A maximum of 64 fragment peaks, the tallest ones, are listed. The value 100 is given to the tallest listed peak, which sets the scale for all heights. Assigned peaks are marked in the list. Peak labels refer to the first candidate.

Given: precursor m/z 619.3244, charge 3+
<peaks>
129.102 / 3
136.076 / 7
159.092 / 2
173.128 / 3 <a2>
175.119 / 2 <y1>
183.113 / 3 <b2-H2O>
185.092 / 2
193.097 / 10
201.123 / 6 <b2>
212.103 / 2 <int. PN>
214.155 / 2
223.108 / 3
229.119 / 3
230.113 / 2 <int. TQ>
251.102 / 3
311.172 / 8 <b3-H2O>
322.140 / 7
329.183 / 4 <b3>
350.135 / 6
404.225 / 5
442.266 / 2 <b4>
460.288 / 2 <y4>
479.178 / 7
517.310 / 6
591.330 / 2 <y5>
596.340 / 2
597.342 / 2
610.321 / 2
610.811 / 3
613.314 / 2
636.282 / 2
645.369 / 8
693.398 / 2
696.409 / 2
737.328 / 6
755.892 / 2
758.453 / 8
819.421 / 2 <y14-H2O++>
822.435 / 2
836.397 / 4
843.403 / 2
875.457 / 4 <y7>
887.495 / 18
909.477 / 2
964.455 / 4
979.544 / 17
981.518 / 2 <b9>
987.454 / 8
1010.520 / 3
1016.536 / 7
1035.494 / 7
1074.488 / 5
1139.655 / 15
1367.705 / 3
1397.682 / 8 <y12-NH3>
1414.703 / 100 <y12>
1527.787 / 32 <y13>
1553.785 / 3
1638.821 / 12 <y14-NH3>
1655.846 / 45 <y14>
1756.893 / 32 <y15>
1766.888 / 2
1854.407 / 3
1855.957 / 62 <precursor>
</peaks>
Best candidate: VTQLPNGRDFHMSVVR [almost certain, 99%]
Mods: none; Precursor error: -0.5 ppm; Intensity explained: 62%; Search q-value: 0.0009; Protein match: Programmed cell death protein 1 (PDCD1, Q15116); Location: 97-112; Taxon: Homo sapiens; Residues the ladder does not order: P5-D9, F10-H11, S13-V15

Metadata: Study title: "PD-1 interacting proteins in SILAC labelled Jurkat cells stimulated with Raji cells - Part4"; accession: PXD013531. The origin of the sample is Homo sapiens. Conditions of this sample: strain: Jurkat T cells with heavy-labelled Raji B cells; material: PD-1-OST affinity-purified complexes from cell lysate; extract: Strep-Tactin affinity purification. Proteolysis was carried out with trypsin. These spectra were measured on Orbitrap Fusion Lumos. Processing: isotope clusters collapsed and converted to charge 1; other peaks left as measured.